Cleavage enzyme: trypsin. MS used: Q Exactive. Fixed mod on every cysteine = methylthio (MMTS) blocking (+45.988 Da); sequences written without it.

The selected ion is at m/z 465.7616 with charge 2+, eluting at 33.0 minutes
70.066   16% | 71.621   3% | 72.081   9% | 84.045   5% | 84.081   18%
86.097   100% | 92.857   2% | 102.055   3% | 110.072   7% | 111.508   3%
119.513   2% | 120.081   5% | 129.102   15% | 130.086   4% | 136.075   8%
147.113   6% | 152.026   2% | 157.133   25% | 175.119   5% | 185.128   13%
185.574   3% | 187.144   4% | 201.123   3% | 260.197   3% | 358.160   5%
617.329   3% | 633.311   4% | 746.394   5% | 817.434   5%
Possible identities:
1. IAIDELEK | 0.95
Formula: C41H71N9O15
Monoisotopic mass: 929.5070 Da
Precursor error: +1.8 ppm
Intensity explained: 72%
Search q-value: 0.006
Observed mass: 929.509 Da
Order not shown by the fragments: D4-E7
Ion assignments: [(84.05, "imm. E-H2O"), (84.08, "imm. K-NH3"), (86.10, "imm. L/I"), (102.06, "imm. E"), (129.10, "y1-H2O+"), (130.09, "y1-NH3+"), (147.11, "y1+"), (157.13, "a2+"), (185.13, "b2+"), (358.16, "internal IDE"), (633.31, "y5+"), (746.39, "y6+"), (817.43, "y7+")]